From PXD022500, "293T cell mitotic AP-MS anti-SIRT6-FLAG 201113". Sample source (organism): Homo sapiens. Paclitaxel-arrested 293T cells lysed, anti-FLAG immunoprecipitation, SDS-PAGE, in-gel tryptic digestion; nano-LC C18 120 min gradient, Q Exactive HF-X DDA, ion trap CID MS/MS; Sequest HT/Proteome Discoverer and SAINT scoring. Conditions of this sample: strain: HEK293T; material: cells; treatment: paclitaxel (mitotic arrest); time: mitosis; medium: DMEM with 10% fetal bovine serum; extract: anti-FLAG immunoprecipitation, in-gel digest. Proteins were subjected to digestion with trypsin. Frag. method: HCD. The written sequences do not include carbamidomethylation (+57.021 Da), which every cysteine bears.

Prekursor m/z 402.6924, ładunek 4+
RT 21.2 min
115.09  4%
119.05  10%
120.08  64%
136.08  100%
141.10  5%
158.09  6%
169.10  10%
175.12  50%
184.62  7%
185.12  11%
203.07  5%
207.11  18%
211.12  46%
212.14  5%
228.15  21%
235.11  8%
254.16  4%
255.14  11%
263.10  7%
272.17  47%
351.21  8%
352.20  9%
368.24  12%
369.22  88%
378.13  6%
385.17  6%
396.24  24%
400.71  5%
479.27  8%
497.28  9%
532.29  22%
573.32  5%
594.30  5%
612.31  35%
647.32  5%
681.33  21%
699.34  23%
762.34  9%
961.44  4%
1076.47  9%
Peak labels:
y1 175.12
y2 272.17
y3 369.22
y3++ 185.12
y4 532.29
y5 647.32
y6 762.34
b2 228.15
b4 396.24
b5 497.28
b6 612.31
b7 699.34
b9 961.44
b10 1076.47
y1-NH3 158.09
y2-H2O 254.16
y2-NH3 255.14
y3-H2O 351.21
y3-NH3 352.20
b2-NH3 211.12
b5-H2O 479.27
b6-H2O 594.30
b7-H2O 681.33
a4 368.24
int PA-CO 141.10
int PA 169.10
int DS 203.07
int SF-CO 207.11
int SF 235.11
int FD 263.10
int FDD 378.13
int PATD 385.17
Imm-F 120.08
Imm-Y 136.08
Top hit: ARPATDSFDDYPPR - 0.99
Mods: none
Chemical formula: C70H102N20O24
Calculated monoisotopic mass: 1606.7376 Da
Error: +1.8 ppm
Share of listed intensity explained: 95%
Bond coverage: 11 of 13
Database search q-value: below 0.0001
Taxon: Homo sapiens
Neutral mass: 1606.740 Da
Order not fixed by the main ion series: A1-R2, P3-A4